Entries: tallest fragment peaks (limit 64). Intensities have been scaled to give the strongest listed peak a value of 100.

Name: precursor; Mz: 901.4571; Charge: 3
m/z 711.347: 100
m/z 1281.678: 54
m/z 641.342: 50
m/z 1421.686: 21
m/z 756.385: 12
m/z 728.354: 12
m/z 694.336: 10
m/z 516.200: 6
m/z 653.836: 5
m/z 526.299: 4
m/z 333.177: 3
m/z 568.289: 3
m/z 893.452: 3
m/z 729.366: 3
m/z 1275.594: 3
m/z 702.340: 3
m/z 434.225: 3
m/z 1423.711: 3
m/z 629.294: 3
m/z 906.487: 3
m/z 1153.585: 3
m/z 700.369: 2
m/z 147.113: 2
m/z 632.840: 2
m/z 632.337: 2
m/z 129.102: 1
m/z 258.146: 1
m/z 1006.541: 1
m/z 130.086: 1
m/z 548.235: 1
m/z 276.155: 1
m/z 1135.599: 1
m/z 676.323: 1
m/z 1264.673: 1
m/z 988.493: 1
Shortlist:
* [Acetyl]-HLEKQAKEFKDREDLVPYTGEK: 0.90
Modifications: acetylation on the N-terminus
Precursor mass error: -8.0 ppm
Species: Homo sapiens
Neutral mass: 2701.349 Da
Peaks accounted for: [(147.113, "y1"), (276.155, "y2"), (333.177, "y3"), (434.225, "y4"), (694.336, "y6"), (906.487, "y8"), (653.836, "y11 2+"), (1421.686, "y12"), (711.347, "y12 2+"), (1006.541, "b8"), (1153.585, "b9"), (1281.678, "b10"), (641.342, "b10 2+"), (129.102, "y1-H2O"), (130.086, "y1-NH3"), (258.146, "y2-H2O"), (676.323, "y6-H2O"), (702.340, "y12-H2O 2+"), (1135.599, "b9-H2O"), (568.289, "b9-H2O 2+"), (1264.673, "b10-NH3"), (632.337, "b10-H2O 2+"), (632.840, "b10-NH3 2+"), (516.200, "int(DRED)"), (548.235, "int(PYTGE)")]

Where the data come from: Source organism: Homo sapiens. The fragmentation method was HCD.